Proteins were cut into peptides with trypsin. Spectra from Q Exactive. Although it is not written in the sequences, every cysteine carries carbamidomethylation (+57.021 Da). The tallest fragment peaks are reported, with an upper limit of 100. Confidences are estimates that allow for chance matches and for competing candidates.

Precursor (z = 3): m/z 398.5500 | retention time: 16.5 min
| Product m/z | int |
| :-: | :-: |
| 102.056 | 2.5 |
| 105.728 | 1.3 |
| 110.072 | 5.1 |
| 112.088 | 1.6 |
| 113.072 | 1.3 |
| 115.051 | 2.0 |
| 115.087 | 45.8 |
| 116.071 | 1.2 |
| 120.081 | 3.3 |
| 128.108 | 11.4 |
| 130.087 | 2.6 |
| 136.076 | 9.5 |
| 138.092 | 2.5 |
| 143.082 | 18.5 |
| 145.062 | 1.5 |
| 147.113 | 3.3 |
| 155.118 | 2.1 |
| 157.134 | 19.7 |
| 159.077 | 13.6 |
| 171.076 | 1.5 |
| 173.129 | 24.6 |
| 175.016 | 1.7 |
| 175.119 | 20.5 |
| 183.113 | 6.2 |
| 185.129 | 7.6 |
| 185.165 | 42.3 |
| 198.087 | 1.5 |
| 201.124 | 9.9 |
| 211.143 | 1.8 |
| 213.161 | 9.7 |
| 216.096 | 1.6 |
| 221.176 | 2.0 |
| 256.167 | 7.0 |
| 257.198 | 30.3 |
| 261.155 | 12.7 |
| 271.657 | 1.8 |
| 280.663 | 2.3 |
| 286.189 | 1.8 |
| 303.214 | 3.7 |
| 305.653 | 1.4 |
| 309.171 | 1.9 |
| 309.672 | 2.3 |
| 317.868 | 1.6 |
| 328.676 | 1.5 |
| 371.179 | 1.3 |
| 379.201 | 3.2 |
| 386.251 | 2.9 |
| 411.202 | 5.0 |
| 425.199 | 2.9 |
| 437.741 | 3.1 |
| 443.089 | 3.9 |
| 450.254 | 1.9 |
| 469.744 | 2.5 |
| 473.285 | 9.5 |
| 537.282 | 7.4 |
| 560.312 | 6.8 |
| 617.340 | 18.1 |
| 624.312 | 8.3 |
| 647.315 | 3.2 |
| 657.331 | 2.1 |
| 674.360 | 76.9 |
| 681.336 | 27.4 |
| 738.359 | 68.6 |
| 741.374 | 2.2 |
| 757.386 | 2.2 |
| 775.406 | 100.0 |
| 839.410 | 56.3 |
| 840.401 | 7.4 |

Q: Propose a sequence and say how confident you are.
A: AAIVTGGSSM[+15.9949]KR, probability 99%

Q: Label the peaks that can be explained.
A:
775.406	y(8)-CH4SO
674.360	y(7)-CH4SO
738.359	y(7)
839.410	y(8)
115.087	a(2)
681.336	y(6)
175.119	y(1)
143.082	b(2)
617.340	y(6)-CH4SO
473.285	y(4)-CH4SO
624.312	y(5)
537.282	y(4)
256.167	b(3)
411.202	y(8)-H2O^2
303.214	y(2)
437.741	y(9)-CH4SO^2
386.251	y(3)-CH4SO
469.744	y(9)^2
450.254	y(3)
286.189	y(2)-NH3
112.088	R-NH3 immonium
216.096	internal TGG
198.087	internal TGG-H2O

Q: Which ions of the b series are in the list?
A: b2 and b3.